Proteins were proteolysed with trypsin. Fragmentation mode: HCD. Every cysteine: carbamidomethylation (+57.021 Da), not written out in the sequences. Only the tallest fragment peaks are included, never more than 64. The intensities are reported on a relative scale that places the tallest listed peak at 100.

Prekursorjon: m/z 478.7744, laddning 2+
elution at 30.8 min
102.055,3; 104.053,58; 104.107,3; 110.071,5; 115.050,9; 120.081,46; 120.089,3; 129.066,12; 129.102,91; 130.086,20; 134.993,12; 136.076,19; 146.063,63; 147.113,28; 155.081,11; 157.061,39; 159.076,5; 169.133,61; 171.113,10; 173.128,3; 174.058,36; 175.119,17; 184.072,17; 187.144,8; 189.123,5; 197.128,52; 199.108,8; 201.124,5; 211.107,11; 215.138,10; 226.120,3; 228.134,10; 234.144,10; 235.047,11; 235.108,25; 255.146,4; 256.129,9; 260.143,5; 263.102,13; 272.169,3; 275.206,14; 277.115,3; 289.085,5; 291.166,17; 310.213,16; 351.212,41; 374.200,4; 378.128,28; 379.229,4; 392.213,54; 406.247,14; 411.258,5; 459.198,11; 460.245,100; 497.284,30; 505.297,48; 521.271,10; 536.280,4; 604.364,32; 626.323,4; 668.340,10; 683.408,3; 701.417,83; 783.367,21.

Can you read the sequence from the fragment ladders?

Taking the precursor at m/z 478.7744 with its charge of 2+, we get a neutral mass of 955.534 Da.

Reading from the C-terminal end, the y series starts at water plus a proton (19.018):
y1 147.113: +128.095 = K
y2 234.144: +87.031 = S
y3 291.166: +57.022 = G
y4 392.213: +101.047 = T
y5 505.297: +113.084 = L/I
y6 604.364: +99.067 = V
y7 701.417: +97.053 = P
Subtracting the last y ion from MH+: 255.12 = a gap, left open

b ladder, read from the N-terminal end, beginning with a proton (1.007):
b1 157.061: +156.054 = N with the terminal +42.01
b2 256.129: +99.068 = V

The spectrum matches [+42.0106]-NVPVITGSK, whose calculated mass is 955.534 Da. Note that the steps do not separate L from I.

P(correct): 99%
Explained peaks:
129.066 → a1
129.102 → y1-H2O
130.086 → y1-NH3
147.113 → y1
157.061 → b1
228.134 → a2
234.144 → y2
256.129 → b2
291.166 → y3
310.213 → PVI internal
351.212 → y7^2+
374.200 → y4-H2O
392.213 → y4
411.258 → PVIT internal
505.297 → y5
604.364 → y6
683.408 → y7-H2O
701.417 → y7